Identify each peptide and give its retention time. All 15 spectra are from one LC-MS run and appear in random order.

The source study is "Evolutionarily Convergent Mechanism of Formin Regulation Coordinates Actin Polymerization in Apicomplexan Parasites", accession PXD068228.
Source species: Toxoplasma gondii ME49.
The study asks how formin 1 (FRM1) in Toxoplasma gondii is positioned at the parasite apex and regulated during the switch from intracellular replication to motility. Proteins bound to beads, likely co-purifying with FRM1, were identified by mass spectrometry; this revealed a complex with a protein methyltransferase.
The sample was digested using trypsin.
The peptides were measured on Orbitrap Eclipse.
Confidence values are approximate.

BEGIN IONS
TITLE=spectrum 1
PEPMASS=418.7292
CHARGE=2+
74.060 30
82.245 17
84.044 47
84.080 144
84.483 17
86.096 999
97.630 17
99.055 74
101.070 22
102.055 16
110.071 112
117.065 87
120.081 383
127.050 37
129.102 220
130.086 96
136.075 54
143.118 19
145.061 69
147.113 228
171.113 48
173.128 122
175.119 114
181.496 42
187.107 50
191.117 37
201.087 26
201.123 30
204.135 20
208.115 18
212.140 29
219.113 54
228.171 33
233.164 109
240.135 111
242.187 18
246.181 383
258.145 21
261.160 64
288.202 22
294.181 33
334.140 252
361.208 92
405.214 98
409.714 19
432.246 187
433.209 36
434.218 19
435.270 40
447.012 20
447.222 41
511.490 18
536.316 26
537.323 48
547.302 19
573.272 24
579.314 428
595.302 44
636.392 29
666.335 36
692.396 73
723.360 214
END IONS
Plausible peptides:
* GSLFADVK | 99%
Interpreted peaks: 86.096 is imm(L/I), 579.314 is y(5), 120.081 is imm(F), 246.181 is y(2), 334.140 is FAD internal, 147.113 is y(1), 129.102 is y(1)-H2O, 432.246 is y(4), 84.080 is imm(K-NH3), 173.128 is SL-CO internal, 240.135 is b(3)-H2O, 233.164 is LF-CO internal, 405.214 is b(4), 130.086 is y(1)-NH3, 361.208 is y(3), 117.065 is a(2), 692.396 is y(6), 145.061 is b(2), 261.160 is LF internal, 219.113 is FA internal, 447.222 is LFAD internal, 127.050 is b(2)-H2O, 191.117 is FA-CO internal, 433.209 is FADV internal, 228.171 is y(2)-H2O, 201.123 is SL internal, 573.272 is b(6)-H2O, 258.145 is b(3), 208.115 is y(4)-NH3++
Eluted at 44.5 min

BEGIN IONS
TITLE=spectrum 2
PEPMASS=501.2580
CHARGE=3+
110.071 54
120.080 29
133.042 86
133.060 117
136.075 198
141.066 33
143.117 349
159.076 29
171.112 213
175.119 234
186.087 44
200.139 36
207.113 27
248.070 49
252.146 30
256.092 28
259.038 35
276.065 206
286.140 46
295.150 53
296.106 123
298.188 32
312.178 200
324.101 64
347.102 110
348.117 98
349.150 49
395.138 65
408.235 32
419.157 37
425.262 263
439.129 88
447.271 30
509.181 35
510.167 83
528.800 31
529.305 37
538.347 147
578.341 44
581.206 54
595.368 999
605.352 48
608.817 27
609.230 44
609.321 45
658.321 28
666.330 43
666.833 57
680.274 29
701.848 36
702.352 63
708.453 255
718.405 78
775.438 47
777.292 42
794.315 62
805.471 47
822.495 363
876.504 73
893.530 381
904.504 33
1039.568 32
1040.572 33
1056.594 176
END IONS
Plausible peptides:
* VADC[Carbamidomethyl]YANIGLLHR | 99%
Interpreted peaks: 595.368 is y(5), 893.530 is y(8), 822.495 is y(7), 143.117 is a(2), 425.262 is y(3), 708.453 is y(6), 175.119 is y(1), 171.112 is b(2), 276.065 is DC[Carbamidomethyl] internal, 312.178 is y(2), 136.075 is imm(Y), 1056.594 is y(9), 538.347 is y(4), 296.106 is C[Carbamidomethyl]Y-CO internal, 347.102 is ADC[Carbamidomethyl] internal, 439.129 is DC[Carbamidomethyl]Y internal, 133.042 is imm(C(cam)), 510.167 is ADC[Carbamidomethyl]Y internal, 876.504 is y(8)-NH3, 395.138 is C[Carbamidomethyl]YA internal, 324.101 is C[Carbamidomethyl]Y internal, 794.315 is b(7), 666.833 is y(11)++ M+1, 110.071 is imm(H), 295.150 is y(2)-NH3, 248.070 is DC[Carbamidomethyl]-CO internal, 349.150 is YAN internal, 805.471 is y(7)-NH3, 286.140 is b(3), 609.230 is b(5), 186.087 is AN internal, 578.341 is y(5)-NH3, 666.330 is y(11)++, 777.292 is b(7)-NH3, 529.305 is y(9)++ M+1, 701.848 is y(12)++, 509.181 is C[Carbamidomethyl]YAN internal, 1040.572 is y(9)-NH3 M+1, 298.188 is y(5)++, 408.235 is y(3)-NH3, 1039.568 is y(9)-NH3, 528.800 is y(9)++, 447.271 is y(8)++, 680.274 is b(6), 608.817 is y(10)++
Eluted at 58.8 min

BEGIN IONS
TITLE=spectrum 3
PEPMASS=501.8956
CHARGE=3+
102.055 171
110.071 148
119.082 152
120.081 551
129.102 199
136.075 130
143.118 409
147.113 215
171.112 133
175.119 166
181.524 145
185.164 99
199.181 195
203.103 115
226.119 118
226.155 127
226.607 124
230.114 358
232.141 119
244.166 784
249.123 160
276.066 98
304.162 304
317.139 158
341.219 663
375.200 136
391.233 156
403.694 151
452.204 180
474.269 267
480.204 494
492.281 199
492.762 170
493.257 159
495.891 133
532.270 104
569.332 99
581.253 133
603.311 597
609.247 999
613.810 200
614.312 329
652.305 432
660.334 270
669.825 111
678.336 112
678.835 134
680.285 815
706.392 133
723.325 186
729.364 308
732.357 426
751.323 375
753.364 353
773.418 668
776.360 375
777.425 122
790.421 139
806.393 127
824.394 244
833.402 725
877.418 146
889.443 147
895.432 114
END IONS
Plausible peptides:
* RC[Carbamidomethyl]YEAATC[Carbamidomethyl]TFPK | 99%
Interpreted peaks: 609.247 is b(4), 680.285 is b(5), 244.166 is y(2), 120.081 is imm(F), 480.204 is b(3), 652.305 is y(5), 751.323 is b(6), 753.364 is y(6), 474.269 is y(4)-H2O, 824.394 is y(7), 147.113 is y(1), 129.102 is y(1)-H2O, 492.281 is y(4), 723.325 is a(6), 452.204 is a(3), 102.055 is imm(E), 249.123 is TF internal, 317.139 is b(2), 391.233 is y(3), 403.694 is y(7)-H2O++, 877.418 is y(8)-H2O, 495.891 is prec-H2O+++, 581.253 is a(4), 136.075 is imm(Y), 226.155 is y(2)-H2O, 806.393 is y(7)-H2O, 895.432 is y(8)
Eluted at 26.6 min

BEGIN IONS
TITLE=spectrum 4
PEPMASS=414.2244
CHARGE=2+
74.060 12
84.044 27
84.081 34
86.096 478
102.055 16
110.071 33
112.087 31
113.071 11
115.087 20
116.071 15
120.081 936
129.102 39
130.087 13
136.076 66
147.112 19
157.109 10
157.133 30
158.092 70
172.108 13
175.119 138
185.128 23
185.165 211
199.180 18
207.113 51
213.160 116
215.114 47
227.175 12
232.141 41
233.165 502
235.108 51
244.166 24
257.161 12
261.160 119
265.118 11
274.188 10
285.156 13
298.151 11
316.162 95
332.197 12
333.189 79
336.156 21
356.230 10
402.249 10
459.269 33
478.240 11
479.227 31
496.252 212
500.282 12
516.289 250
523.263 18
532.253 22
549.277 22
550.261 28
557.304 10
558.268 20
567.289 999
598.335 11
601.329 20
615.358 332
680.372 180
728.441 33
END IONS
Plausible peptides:
* FLAYTGR | 99%
Interpreted peaks: 567.289 is y(5), 120.081 is imm(F), 233.165 is a(2), 86.096 is imm(L/I), 496.252 is y(4), 680.372 is y(6), 175.119 is y(1), 261.160 is b(2), 316.162 is y(3)-NH3, 333.189 is y(3), 158.092 is y(1)-NH3, 136.076 is imm(Y), 207.113 is AY-CO internal, 235.108 is AY internal, 215.114 is y(2)-NH3, 232.141 is y(2), 112.087 is imm(R-NH3), 479.227 is y(4)-NH3, 157.133 is LA-CO internal, 550.261 is y(5)-NH3, 185.128 is LA internal, 549.277 is y(5)-H2O, 336.156 is AYT internal, 332.197 is b(3), 74.060 is imm(T), 265.118 is YT internal, 478.240 is y(4)-H2O, 157.109 is y(1)-H2O
Eluted at 32.6 min

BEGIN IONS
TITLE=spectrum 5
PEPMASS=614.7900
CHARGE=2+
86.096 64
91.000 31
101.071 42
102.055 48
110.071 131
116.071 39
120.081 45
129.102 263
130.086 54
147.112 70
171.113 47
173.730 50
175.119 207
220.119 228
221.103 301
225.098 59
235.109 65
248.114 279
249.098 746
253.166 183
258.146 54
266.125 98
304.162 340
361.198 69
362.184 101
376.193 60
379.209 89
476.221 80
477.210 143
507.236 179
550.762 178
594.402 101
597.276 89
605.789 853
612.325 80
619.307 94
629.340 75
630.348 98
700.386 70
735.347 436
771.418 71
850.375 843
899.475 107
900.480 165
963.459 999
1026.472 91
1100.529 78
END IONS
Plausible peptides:
* QHLDEVMSNR | 99%
Interpreted peaks: 963.459 is y(8), 605.789 is prec-H2O++, 850.375 is y(7), 249.098 is b(2)-NH3, 735.347 is y(6), 248.114 is b(2)-H2O, 175.119 is y(1), 507.236 is y(4), 550.762 is y(9)++, 477.210 is b(4)-NH3, 110.071 is imm(H), 362.184 is b(3)-NH3, 266.125 is b(2), 379.209 is b(3), 476.221 is b(4)-H2O, 1100.529 is y(9), 361.198 is b(3)-H2O, 86.096 is imm(L/I), 376.193 is y(3), 102.055 is imm(E), 101.071 is a(1)
Eluted at 18.9 min

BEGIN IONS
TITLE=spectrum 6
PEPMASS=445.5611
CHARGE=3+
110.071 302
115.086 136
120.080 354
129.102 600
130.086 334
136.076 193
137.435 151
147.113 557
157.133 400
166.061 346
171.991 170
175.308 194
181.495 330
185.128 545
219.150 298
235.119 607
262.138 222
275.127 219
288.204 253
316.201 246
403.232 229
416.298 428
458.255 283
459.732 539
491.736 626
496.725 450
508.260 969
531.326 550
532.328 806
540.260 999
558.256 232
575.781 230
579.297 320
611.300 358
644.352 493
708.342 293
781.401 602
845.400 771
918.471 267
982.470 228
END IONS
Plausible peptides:
* IAAPHHWM[Oxidation]LDK | 99%
Interpreted peaks: 540.260 is y(8)++, 508.260 is y(8)-CH4SO++, 845.400 is y(6), 491.736 is y(7)++, 781.401 is y(6)-CH4SO, 129.102 is y(1)-H2O, 147.113 is y(1), 185.128 is b(2), 459.732 is y(7)-CH4SO++, 157.133 is a(2), 611.300 is y(10)++, 130.086 is y(1)-NH3, 579.297 is y(10)-CH4SO++, 110.071 is imm(H), 708.342 is y(5), 558.256 is PHHW internal, 575.781 is y(9)++, 982.470 is y(7), 262.138 is y(2)
Eluted at 27.7 min

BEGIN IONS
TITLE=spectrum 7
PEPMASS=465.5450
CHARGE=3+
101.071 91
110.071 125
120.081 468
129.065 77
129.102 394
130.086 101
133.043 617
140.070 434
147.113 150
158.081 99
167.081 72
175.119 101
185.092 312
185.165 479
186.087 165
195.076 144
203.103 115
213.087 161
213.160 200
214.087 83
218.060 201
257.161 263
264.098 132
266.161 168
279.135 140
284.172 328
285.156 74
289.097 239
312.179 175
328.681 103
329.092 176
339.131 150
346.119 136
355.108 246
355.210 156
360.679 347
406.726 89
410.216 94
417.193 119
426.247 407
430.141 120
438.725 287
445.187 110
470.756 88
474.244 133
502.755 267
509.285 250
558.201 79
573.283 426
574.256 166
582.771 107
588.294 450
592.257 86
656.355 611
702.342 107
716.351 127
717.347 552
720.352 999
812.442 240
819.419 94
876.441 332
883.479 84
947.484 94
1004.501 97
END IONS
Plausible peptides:
* ETC[Carbamidomethyl]GAGVFM[Oxidation]AAHK | 99%
Interpreted peaks: 720.352 is y(6), 133.043 is imm(C(cam)), 656.355 is y(6)-CH4SO, 120.081 is imm(F), 573.283 is y(5), 426.247 is y(4), 129.102 is y(1)-H2O, 360.679 is y(6)++, 876.441 is y(8), 284.172 is y(2), 438.725 is y(8)++, 502.755 is y(10)++, 509.285 is y(5)-CH4SO, 812.442 is y(8)-CH4SO, 289.097 is C[Carbamidomethyl]GA internal, 218.060 is C[Carbamidomethyl]G internal, 266.161 is y(2)-H2O, 574.256 is y(11)-NH3++, 186.087 is GAG internal, 213.087 is b(2)-H2O, 355.210 is y(3), 147.113 is y(1), 346.119 is C[Carbamidomethyl]GAG internal, 474.244 is y(9)++, 110.071 is imm(H), 430.141 is b(4)-H2O, 203.103 is a(2), 582.771 is y(11)++, 328.681 is y(6)-CH4SO++, 130.086 is y(1)-NH3, 1004.501 is y(10), 819.419 is y(7), 947.484 is y(9), 410.216 is y(7)++, 101.071 is GA-CO internal, 406.726 is y(8)-CH4SO++, 470.756 is y(10)-CH4SO++, 883.479 is y(9)-CH4SO, 558.201 is b(6)-H2O, 129.065 is GA internal, 285.156 is GAGV internal
Eluted at 21.9 min

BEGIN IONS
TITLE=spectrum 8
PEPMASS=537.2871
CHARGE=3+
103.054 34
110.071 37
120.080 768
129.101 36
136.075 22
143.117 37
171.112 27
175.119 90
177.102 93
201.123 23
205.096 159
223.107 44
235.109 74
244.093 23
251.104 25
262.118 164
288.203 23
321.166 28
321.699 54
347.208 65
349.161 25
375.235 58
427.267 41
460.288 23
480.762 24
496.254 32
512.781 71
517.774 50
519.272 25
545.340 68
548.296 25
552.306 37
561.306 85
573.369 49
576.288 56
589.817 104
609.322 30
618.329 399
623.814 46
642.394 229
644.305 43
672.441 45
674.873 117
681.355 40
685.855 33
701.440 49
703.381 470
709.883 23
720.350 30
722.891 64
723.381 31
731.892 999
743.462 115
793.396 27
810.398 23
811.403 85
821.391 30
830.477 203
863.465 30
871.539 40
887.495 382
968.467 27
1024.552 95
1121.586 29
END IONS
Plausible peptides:
* FGGLGGPHGSTPGISIR | 99%
Interpreted peaks: 731.892 is y(16)++, 120.080 is imm(F), 703.381 is y(15)++, 618.329 is y(13)++, 887.495 is y(9), 642.394 is y(6), 830.477 is y(8), 262.118 is b(3), 205.096 is b(2), 674.873 is y(14)++, 589.817 is y(12)++, 1024.552 is y(10), 177.102 is a(2), 175.119 is y(1), 561.306 is y(11)++, 512.781 is y(10)++, 545.340 is y(5), 722.891 is y(16)-H2O++, 375.235 is y(3), 321.699 is y(6)++, 552.306 is y(11)-H2O++, 110.071 is imm(H), 143.117 is GL-CO internal, 723.381 is y(16)-NH3++, 609.322 is y(13)-H2O++, 968.467 is b(11), 171.112 is GL internal, 349.161 is GGPH internal, 201.123 is IS internal, 288.203 is y(2)
Probable co-eluting peptide: MAQAVLATLR, 2+, precursor 537.31. Ions: 460.288 is y(4), 573.369 is y(5), 672.441 is y(6), 871.539 is y(8)
Eluted at 56.5 min

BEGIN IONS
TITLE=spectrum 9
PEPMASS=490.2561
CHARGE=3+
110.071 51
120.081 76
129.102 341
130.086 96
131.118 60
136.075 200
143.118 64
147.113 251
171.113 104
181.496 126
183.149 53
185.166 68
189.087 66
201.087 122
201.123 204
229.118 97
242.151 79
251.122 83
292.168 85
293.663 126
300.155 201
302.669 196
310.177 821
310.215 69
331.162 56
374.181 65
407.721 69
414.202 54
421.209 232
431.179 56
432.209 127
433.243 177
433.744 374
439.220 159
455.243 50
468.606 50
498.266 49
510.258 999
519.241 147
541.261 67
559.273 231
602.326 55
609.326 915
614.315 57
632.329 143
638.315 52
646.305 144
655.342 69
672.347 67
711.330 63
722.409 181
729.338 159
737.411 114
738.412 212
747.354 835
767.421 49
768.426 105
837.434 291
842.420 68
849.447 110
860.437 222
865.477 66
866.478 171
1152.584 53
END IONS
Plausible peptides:
* TSKDSLDIVAEYK | 99%
Interpreted peaks: 510.258 is y(4), 609.326 is y(5), 747.354 is b(7), 310.177 is y(2), 129.102 is y(1)-H2O, 837.434 is y(7), 147.113 is y(1), 421.209 is y(3)-H2O, 860.437 is b(8), 201.123 is SL internal, 300.155 is b(3)-NH3, 136.075 is imm(Y), 722.409 is y(6), 729.338 is b(7)-H2O, 439.220 is y(3), 519.241 is b(5), 632.329 is b(6), 432.209 is b(4), 201.087 is AE internal, 171.113 is VA internal, 229.118 is LD internal, 130.086 is y(1)-NH3, 292.168 is y(2)-H2O, 251.122 is b(5)-H2O++, 842.420 is b(8)-H2O, 189.087 is b(2), 374.181 is b(7)++, 143.118 is VA-CO internal, 614.315 is b(6)-H2O, 431.179 is DSLD internal, 331.162 is SKD internal, 414.202 is b(4)-H2O, 1152.584 is y(10)
Eluted at 50.6 min

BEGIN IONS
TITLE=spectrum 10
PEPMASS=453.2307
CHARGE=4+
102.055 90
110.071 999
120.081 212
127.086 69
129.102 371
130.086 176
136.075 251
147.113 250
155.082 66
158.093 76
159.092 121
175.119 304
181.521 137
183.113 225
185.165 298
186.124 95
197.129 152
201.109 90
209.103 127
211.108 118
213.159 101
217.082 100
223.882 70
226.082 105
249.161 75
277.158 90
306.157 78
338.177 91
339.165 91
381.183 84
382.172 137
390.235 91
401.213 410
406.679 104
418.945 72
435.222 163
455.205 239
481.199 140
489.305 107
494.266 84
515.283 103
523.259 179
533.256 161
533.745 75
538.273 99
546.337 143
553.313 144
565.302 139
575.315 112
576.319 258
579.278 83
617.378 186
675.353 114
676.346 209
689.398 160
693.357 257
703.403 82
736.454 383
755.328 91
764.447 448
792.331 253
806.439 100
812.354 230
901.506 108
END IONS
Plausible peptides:
* RILYAFHPGGC[Carbamidomethyl]HPER | 99%
Interpreted peaks: 110.071 is imm(H), 764.447 is b(6), 401.213 is y(3), 736.454 is a(6), 175.119 is y(1), 136.075 is imm(Y), 455.205 is y(8)++, 812.354 is y(7), 120.081 is imm(F), 617.378 is b(5), 546.337 is b(4), 901.506 is b(7), 406.679 is y(7)++, 538.273 is y(4), 755.328 is y(6), 201.109 is y(3)++, 102.055 is imm(E), 158.093 is y(1)-NH3, 127.086 is b(2)-NH3++
Eluted at 25.4 min

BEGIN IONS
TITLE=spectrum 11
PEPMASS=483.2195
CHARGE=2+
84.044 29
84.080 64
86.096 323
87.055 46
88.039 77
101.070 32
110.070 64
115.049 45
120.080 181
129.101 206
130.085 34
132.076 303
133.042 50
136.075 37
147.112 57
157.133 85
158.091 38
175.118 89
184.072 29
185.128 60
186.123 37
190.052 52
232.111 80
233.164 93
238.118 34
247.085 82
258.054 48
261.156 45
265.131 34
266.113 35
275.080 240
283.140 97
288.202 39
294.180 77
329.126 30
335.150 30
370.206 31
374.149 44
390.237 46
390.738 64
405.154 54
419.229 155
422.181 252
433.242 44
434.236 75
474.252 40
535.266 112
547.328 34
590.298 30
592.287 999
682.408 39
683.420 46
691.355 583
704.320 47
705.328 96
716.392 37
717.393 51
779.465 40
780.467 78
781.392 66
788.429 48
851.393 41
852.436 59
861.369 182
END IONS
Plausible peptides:
* NC[Carbamidomethyl]VGISC[Carbamidomethyl]R | 99%
Interpreted peaks: 592.287 is y(5), 691.355 is y(6), 86.096 is imm(L/I), 422.181 is y(3), 275.080 is b(2), 535.266 is y(4), 175.118 is y(1), 247.085 is a(2), 405.154 is y(3)-NH3, 133.042 is imm(C(cam)), 258.054 is b(2)-NH3, 87.055 is a(1), 374.149 is b(3), 851.393 is y(7), 158.091 is y(1)-NH3, 335.150 is y(2)
Eluted at 16.2 min

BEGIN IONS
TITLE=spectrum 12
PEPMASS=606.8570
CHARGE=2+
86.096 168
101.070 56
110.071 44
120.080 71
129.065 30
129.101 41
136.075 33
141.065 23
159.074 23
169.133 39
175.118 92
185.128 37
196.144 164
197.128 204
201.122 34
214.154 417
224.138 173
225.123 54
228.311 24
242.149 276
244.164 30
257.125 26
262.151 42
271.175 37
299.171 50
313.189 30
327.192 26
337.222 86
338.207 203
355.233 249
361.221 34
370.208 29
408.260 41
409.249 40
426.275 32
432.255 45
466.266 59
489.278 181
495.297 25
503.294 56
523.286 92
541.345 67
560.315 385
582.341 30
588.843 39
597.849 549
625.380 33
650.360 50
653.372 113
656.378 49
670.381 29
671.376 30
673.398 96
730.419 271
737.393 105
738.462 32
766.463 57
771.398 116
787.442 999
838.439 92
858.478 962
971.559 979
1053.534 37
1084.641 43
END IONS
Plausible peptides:
* QILQKLQADR | 99%
Interpreted peaks: 971.559 is y(8), 858.478 is y(7), 597.849 is prec-H2O++, 214.154 is a(2), 242.149 is b(2), 730.419 is y(6), 355.233 is b(3), 338.207 is b(3)-NH3, 224.138 is b(2)-H2O, 86.096 is imm(L/I), 175.118 is y(1), 337.222 is b(3)-H2O, 466.266 is b(4)-NH3, 101.070 is a(1), 225.123 is b(2)-NH3, 1084.641 is y(9), 313.189 is LQA internal
Probable co-eluting peptide: SRLPGAALSQTSFAVASR, 3+, precursor 607.00. Ions: 262.151 is y(2), 432.255 is y(4), 503.294 is y(5), 650.360 is y(6), 653.372 is b(7), 737.393 is y(7), 838.439 is y(8), 1053.534 is y(10)
Eluted at 60.8 min

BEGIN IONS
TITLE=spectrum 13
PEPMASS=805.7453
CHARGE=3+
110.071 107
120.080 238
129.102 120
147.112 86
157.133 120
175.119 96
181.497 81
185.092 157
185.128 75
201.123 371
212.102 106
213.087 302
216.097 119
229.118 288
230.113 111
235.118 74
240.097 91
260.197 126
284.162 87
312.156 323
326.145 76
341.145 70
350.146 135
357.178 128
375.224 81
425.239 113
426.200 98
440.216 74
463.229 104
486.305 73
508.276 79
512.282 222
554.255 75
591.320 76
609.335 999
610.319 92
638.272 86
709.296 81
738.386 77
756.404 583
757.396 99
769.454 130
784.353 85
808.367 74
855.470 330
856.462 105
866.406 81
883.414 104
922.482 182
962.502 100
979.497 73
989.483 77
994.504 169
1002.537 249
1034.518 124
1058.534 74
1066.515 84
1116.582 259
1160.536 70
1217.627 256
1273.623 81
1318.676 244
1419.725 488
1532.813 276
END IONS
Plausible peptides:
* VEQTNPDVITTTNFVFPHDIK | 99%
Interpreted peaks: 609.335 is y(5), 756.404 is y(6), 1419.725 is y(12), 201.123 is a(2), 855.470 is y(7), 312.156 is PDV internal, 213.087 is PD internal, 229.118 is b(2), 1532.813 is y(13), 1116.582 is y(9), 1217.627 is y(10), 1002.537 is y(8), 1318.676 is y(11), 120.080 is imm(F), 512.282 is y(4), 922.482 is y(16)++, 185.092 is PD-CO internal, 350.146 is PHD internal, 357.178 is b(3), 260.197 is y(2), 129.102 is y(1)-H2O, 216.097 is TN internal, 425.239 is PDVI internal, 230.113 is QT internal, 110.071 is imm(H), 212.102 is NP internal, 463.229 is PHDI internal, 883.414 is b(8), 426.200 is NPDV internal, 147.112 is y(1), 784.353 is b(7), 375.224 is y(3), 738.386 is y(6)-H2O, 591.320 is y(5)-H2O, 554.255 is b(5)-H2O, 440.216 is b(4)-H2O, 235.118 is PH internal, 979.497 is y(17)++
Eluted at 82.8 min

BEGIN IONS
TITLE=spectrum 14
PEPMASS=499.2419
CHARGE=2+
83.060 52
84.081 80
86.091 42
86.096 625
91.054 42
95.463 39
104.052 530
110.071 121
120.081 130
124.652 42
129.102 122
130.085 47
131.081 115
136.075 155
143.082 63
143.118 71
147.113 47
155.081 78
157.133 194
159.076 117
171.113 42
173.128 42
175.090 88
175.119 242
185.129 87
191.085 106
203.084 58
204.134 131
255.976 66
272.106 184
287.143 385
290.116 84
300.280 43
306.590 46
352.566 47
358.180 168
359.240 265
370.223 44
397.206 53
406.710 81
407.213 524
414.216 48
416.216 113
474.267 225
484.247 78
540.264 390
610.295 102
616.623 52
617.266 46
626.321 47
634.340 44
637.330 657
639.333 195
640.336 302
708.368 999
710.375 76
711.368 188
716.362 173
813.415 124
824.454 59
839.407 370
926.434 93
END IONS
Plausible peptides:
* ASMAYDALR | 99%
Interpreted peaks: 708.368 is y(6), 637.330 is y(5), 86.096 is imm(L/I), 104.052 is imm(M), 839.407 is y(7), 359.240 is y(3), 175.119 is y(1), 474.267 is y(4), 157.133 is AL-CO internal, 272.106 is b(3)-H2O, 136.075 is imm(Y), 159.076 is b(2), 131.081 is a(2), 926.434 is y(8), 175.090 is MA-CO internal, 185.129 is AL internal, 290.116 is b(3), 203.084 is MA internal
Eluted at 38.3 min

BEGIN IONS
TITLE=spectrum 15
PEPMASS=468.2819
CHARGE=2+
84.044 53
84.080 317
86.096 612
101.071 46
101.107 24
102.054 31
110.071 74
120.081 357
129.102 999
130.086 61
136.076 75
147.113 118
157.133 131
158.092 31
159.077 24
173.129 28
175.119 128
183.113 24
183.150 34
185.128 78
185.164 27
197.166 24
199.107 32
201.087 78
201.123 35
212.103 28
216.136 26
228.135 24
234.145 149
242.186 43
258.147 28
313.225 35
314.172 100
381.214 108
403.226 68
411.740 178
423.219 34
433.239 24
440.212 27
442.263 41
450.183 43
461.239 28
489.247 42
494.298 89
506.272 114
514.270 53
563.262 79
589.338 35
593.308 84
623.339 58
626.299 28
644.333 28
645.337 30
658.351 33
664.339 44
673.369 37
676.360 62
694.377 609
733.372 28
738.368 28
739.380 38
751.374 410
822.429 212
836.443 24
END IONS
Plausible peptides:
* LKAELFSK | 99%
Interpreted peaks: 129.102 is y(1)-H2O, 86.096 is imm(L/I), 694.377 is y(6), 120.081 is imm(F), 84.080 is imm(K-NH3), 411.740 is y(7)++, 234.145 is y(2), 147.113 is y(1), 381.214 is y(3), 314.172 is AEL internal, 494.298 is y(4), 403.226 is y(7)-NH3++, 676.360 is y(6)-H2O, 130.086 is y(1)-NH3, 623.339 is y(5), 84.044 is imm(E-H2O), 242.186 is b(2), 442.263 is b(4), 313.225 is b(3), 102.054 is imm(E), 461.239 is AELF internal, 216.136 is y(2)-H2O, 101.107 is imm(K)
Eluted at 28.8 min